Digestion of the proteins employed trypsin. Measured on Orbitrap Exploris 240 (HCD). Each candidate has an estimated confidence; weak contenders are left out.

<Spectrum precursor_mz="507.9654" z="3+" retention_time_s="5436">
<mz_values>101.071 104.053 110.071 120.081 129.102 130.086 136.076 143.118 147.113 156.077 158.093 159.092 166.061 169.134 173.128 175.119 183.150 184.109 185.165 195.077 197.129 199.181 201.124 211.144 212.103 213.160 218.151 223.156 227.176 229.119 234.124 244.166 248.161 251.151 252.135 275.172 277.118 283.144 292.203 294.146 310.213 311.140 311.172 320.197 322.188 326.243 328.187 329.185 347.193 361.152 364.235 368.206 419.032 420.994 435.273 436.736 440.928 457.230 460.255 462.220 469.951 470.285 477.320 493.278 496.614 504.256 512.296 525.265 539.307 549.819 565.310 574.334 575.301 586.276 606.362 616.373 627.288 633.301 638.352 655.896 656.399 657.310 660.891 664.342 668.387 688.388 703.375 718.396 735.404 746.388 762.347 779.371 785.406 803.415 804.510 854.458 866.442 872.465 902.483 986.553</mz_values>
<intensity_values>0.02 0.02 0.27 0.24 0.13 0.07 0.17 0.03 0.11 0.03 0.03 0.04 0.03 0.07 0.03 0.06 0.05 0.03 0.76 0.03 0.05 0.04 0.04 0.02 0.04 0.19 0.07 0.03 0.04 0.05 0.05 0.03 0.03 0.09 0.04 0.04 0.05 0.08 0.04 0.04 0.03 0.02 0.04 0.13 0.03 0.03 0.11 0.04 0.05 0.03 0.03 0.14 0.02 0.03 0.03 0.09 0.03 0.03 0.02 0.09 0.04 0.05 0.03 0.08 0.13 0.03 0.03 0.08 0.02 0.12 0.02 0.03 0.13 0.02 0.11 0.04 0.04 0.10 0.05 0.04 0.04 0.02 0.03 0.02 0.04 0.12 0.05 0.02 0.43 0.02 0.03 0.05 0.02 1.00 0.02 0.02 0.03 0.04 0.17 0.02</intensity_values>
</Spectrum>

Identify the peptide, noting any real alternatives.
NPVLLLHPLGGYTK (confidence 99%)

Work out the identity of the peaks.
mz,ion
110.071,Imm-H
129.102,y1-H2O
130.086,y1-NH3
136.076,Imm-Y
147.113,y1
184.109,a2
195.077,b2-NH3
212.103,b2
248.161,y2
294.146,b3-NH3
310.213,int(PVL)
311.172,b3
326.243,int(VLL)
364.235,int(LLH)
368.206,y7^2
436.736,y8^2
469.951,y13^3
470.285,y13^3 iso1
477.320,int(LLLH)
493.278,y9^2
525.265,y5
549.819,y10^2
606.362,y11^2
638.352,y6
655.896,y12^2
656.399,y12^2 iso1
688.388,b13^2
735.404,y7
854.458,y8-H2O
872.465,y8